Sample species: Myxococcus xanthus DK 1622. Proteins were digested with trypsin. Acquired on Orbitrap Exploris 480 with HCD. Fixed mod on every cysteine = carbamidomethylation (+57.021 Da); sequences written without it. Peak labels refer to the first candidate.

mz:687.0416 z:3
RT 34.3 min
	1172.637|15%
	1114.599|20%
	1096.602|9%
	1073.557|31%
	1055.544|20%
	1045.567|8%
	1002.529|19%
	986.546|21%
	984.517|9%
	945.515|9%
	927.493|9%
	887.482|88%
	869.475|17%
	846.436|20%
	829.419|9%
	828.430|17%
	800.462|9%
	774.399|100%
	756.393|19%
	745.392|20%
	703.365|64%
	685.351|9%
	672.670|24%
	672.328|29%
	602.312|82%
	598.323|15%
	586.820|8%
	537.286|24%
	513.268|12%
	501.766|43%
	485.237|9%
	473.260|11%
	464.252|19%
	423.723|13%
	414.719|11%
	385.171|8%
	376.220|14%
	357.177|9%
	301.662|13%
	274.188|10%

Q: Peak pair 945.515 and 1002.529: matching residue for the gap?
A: A gap of 57.014 fits glycine (G), residue mass 57.021.

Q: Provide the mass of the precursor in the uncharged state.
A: It comes to 2058.103 Da, via (m/z − 1.00728) × 3.

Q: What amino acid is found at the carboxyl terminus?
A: Alanine, symbol A.

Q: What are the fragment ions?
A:
m/z 376.220: y4
m/z 602.312: y6
m/z 301.662: y6++
m/z 703.365: y7
m/z 774.399: y8
m/z 887.482: y9
m/z 986.546: y10
m/z 1114.599: y12
m/z 357.177: b3
m/z 485.237: b4
m/z 598.323: b5
m/z 745.392: b6
m/z 846.436: b7
m/z 945.515: b8
m/z 1002.529: b9
m/z 1073.557: b10
m/z 1172.637: b11
m/z 685.351: y7-H2O
m/z 756.393: y8-H2O
m/z 869.475: y9-H2O
m/z 1096.602: y12-H2O
m/z 828.430: b7-H2O
m/z 829.419: b7-NH3
m/z 927.493: b8-H2O
m/z 984.517: b9-H2O
m/z 1055.544: b10-H2O
m/z 1045.567: a10
m/z 385.171: internal-TPEG
m/z 513.268: internal-PEGTK

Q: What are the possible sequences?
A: LQDQLFTVGAVLATPEGTKA (99%)